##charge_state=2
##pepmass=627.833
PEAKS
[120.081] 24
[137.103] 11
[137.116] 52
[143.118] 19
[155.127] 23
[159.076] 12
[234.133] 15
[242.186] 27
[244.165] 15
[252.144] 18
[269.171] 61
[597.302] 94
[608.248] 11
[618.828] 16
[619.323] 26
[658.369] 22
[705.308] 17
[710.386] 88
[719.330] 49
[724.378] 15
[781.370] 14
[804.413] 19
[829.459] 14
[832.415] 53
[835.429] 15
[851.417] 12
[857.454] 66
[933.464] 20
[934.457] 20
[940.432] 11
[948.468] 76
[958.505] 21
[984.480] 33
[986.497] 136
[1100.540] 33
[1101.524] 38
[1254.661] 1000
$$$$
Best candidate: R[+10.0083]APFDLFENK[+8.0142]
Confidence in the match: 0.99
Modified residues: a heavy SILAC label on R1 and a heavy SILAC label on K10; Elemental formula: C45[13C]12H85N9[15N]6O16; Explained intensity: 77%; Bond coverage: 5 of 9; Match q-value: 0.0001; Neutral mass: 1253.651 Da; Order not fixed by the main ion series: R1-D5
Ions assigned:
ion	m/z
imm F	120.08
y1-H2O	137.12
y1	155.13
y2-NH3	252.14
y2	269.17
b5	597.30
precursor-H2O++	618.83
precursor-NH3++	619.32
y5	658.37
b6	710.39
a7	829.46
b7	857.45
a8	958.51
b8	986.50
b9	1100.54
precursor	1254.66

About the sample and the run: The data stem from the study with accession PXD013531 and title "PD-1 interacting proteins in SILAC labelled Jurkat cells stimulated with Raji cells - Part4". organism=Homo sapiens. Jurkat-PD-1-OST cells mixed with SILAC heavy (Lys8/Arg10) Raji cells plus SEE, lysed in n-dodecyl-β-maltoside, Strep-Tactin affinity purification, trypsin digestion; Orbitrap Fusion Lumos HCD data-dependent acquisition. Recorded for this sample: strain: Jurkat T cells with heavy-labelled Raji B cells; material: PD-1-OST affinity-purified complexes from cell lysate; extract: Strep-Tactin affinity purification. Peptides were generated by digestion with trypsin. Acquisition instrument: Orbitrap Fusion Lumos. Fragment peaks have been charge-reduced to 1+ wherever their charge could be determined.